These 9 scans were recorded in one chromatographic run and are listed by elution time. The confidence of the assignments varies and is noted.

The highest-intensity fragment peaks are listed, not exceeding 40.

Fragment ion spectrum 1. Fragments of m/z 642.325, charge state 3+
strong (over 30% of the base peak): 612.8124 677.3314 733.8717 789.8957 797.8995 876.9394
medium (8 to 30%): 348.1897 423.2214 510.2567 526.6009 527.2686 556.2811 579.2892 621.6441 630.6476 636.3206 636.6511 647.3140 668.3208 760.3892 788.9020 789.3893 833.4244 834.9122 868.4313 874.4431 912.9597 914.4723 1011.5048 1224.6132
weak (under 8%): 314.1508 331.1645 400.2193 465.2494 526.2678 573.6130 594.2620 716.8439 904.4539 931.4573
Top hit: TASAQVE(+14.02)GGVHNLHSFEK (tentative)
Explained peaks: 423.2214 (y3), 510.2567 (y4), 647.3140 (y5), 760.3892 (y6), 874.4431 (y7), 1011.5048 (y8), 1224.6132 (y11), 612.8124 (y11++), 733.8717 (y13++), 797.8995 (y14++), 833.4244 (y15++), 876.9394 (y16++), 331.1645 (b4), 914.4723 (b10), 526.2678 (b11++), 788.9020 (y14-H2O++), 789.3893 (y14-NH3++), 868.4313 (y16-NH3++), 636.3206 (precursor-H2O+++), 636.6511 (precursor-NH3+++), 789.8957 (y14-NH3++ isotope)

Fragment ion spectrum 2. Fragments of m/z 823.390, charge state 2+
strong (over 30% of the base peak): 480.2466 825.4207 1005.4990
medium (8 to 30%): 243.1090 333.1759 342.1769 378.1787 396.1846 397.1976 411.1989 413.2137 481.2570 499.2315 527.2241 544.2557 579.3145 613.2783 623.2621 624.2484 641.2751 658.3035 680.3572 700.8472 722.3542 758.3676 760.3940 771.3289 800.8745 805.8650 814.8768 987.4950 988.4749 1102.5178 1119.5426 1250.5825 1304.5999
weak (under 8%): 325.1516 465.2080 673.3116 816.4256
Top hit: NQVAMN(-17.03)PNNTVFDAK (tentative)
Explained peaks: 333.1759 (y3), 480.2466 (y4), 579.3145 (y5), 680.3572 (y6), 1005.4990 (y9), 1102.5178 (y10), 1304.5999 (y12), 243.1090 (b2), 342.1769 (b3), 413.2137 (b4), 544.2557 (b5), 641.2751 (b6), 987.4950 (y9-H2O), 988.4749 (y9-NH3), 325.1516 (b3-NH3), 396.1846 (b4-NH3), 527.2241 (b5-NH3), 623.2621 (b6-H2O), 624.2484 (b6-NH3), 613.2783 (a6), 814.8768 (precursor-NH3++)

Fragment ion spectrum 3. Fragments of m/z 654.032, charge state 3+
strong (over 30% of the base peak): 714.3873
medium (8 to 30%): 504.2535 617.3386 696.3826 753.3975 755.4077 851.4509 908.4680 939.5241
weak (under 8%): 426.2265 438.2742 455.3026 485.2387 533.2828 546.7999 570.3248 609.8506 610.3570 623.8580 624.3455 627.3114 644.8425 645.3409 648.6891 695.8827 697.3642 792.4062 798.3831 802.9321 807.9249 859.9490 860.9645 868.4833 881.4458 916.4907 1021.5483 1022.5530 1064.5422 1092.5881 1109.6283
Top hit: KLNVN(+0.98)GGAIALGHPLGGSGAR (confident)
PTMs: deamidation on N5 | Molecular formula: C84H142N28O26 | Bonds covered: 13 of 20
Explained peaks: 504.2535 (y6), 617.3386 (y7), 714.3873 (y8), 851.4509 (y9), 426.2265 (y9++), 908.4680 (y10), 1021.5483 (y11), 1092.5881 (y12), 546.7999 (y12++), 695.8827 (y16++), 753.3975 (y17++), 802.9321 (y18++), 859.9490 (y19++), 916.4907 (y20++), 455.3026 (b4), 570.3248 (b5), 755.4077 (b8), 868.4833 (b9), 939.5241 (b10), 1109.6283 (b12), 623.8580 (b13++), 696.3826 (y8-H2O), 697.3642 (y8-NH3), 438.2742 (b4-NH3), 1022.5530 (y11 isotope)

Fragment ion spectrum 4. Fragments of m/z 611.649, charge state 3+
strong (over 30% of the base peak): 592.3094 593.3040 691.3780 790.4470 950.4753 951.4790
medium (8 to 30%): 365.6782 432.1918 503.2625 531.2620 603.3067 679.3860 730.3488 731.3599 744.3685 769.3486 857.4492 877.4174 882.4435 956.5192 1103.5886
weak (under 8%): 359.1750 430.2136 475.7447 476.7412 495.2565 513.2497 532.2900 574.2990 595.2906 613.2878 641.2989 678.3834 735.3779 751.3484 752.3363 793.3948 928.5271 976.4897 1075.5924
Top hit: unassigned

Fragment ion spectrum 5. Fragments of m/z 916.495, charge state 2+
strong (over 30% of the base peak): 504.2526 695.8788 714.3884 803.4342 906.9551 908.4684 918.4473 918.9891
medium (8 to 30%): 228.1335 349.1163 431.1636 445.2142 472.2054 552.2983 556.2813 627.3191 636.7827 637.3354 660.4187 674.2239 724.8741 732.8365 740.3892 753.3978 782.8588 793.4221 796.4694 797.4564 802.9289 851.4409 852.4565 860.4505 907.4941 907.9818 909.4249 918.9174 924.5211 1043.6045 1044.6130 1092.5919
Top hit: LNVN(+0.98)GGAIALGHPLGGSGAR (confident)
PTMs: deamidation on N4 | Molecular formula: C78H130N26O25 | Bonds covered: 10 of 19
Explained peaks: 504.2526 (y6), 714.3884 (y8), 851.4409 (y9), 908.4684 (y10), 1092.5919 (y12), 695.8788 (y16++), 753.3978 (y17++), 802.9289 (y18++), 228.1335 (b2), 556.2813 (b6), 627.3191 (b7), 740.3892 (b8), 924.5211 (b10), 793.4221 (b9-H2O), 907.4941 (precursor-H2O++), 907.9818 (precursor-NH3++), 803.4342 (y18++ isotope)

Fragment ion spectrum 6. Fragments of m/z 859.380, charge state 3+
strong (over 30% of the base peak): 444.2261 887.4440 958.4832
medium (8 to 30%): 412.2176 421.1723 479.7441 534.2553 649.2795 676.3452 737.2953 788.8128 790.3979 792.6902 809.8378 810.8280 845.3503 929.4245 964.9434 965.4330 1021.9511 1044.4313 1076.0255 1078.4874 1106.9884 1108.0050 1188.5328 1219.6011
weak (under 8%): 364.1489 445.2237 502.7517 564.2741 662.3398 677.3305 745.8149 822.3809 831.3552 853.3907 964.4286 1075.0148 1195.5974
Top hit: AEYGLDATNVGDEGGFAPNIESAEK plus a sodium ion in place of a proton (+21.982 Da), site not determined (tentative)
Explained peaks: 676.3452 (y6), 790.3979 (y7), 887.4440 (y8), 444.2261 (y8++), 958.4832 (y9), 479.7441 (y9++), 1219.6011 (y12), 964.4286 (y19++), 1021.9511 (y20++), 1078.4874 (y21++), 1106.9884 (y22++), 1188.5328 (y23++), 792.6902 (y23+++), 364.1489 (b3), 421.1723 (b4), 534.2553 (b5), 649.2795 (b6), 853.3907 (precursor-H2O+++)

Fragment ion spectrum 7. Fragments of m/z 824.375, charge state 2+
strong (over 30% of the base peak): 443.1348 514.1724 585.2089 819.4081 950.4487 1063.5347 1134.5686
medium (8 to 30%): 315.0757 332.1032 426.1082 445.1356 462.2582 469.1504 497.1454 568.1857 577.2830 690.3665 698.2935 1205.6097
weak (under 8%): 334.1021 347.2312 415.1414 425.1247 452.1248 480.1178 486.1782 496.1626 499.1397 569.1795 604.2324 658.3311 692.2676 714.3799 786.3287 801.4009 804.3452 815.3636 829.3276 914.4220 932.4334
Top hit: C(+57.02)GNQ(-17.03)AAIMELDDSLK (tentative); or C(+57.02)GN(-17.03)QAAIMELDDSLK (doubtful)
Explained peaks, taking the likeliest candidate: 347.2312 (y3), 462.2582 (y4), 577.2830 (y5), 690.3665 (y6), 819.4081 (y7), 950.4487 (y8), 1063.5347 (y9), 1134.5686 (y10), 1205.6097 (y11), 332.1032 (b3), 443.1348 (b4), 514.1724 (b5), 585.2089 (b6), 698.2935 (b7), 829.3276 (b8), 801.4009 (y7-H2O), 932.4334 (y8-H2O), 315.0757 (b3-NH3), 425.1247 (b4-H2O), 426.1082 (b4-NH3), 496.1626 (b5-H2O), 497.1454 (b5-NH3), 568.1857 (b6-NH3), 415.1414 (a4), 486.1782 (a5), 815.3636 (precursor-H2O++)

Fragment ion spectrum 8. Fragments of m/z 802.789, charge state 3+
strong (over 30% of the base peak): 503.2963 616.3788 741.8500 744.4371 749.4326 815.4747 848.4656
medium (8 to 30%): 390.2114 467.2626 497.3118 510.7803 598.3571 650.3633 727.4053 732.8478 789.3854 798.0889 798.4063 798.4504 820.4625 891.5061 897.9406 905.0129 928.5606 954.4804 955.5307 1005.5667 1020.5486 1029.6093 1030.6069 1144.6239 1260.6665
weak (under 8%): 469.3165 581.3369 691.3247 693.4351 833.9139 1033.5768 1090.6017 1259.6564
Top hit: LLNGVTIPQGGVLPHIN(+0.98)QFLFK (tentative); or LLNGVTIPQGGVLPHINQ(+0.98)FLFK (doubtful)
Explained peaks, taking the likeliest candidate: 1144.6239 (y9), 848.4656 (y15++), 905.0129 (y16++), 955.5307 (y17++), 1033.5768 (y19++), 1090.6017 (y20++), 497.3118 (b5), 598.3571 (b6), 727.4053 (y13-NH3++), 581.3369 (b6-NH3), 693.4351 (b7-H2O), 469.3165 (a5)

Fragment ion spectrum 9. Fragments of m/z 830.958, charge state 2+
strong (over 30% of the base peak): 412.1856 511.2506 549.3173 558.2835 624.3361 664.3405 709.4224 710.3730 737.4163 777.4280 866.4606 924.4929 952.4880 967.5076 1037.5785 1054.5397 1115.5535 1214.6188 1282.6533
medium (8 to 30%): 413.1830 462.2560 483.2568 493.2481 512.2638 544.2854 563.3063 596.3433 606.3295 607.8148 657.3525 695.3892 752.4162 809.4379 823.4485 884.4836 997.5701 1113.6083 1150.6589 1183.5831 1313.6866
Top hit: (-18.01)-EGKDVLLFIDNIFR (tentative)
Explained peaks: 549.3173 (y4), 664.3405 (y5), 777.4280 (y6), 924.4929 (y7), 1037.5785 (y8), 1150.6589 (y9), 412.1856 (b4), 511.2506 (b5), 624.3361 (b6), 737.4163 (b7), 884.4836 (b8), 997.5701 (b9), 606.3295 (b6-H2O), 483.2568 (a5), 596.3433 (a6), 709.4224 (a7)

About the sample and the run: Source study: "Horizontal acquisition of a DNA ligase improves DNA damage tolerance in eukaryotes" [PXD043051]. The material is from Adineta vaga. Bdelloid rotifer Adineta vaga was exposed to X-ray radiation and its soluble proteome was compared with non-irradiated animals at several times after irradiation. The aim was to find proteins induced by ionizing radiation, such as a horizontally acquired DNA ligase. Sample details: material: whole animal soluble protein extract. Proteins were subjected to digestion with trypsin. The peptides were measured on timsTOF Pro.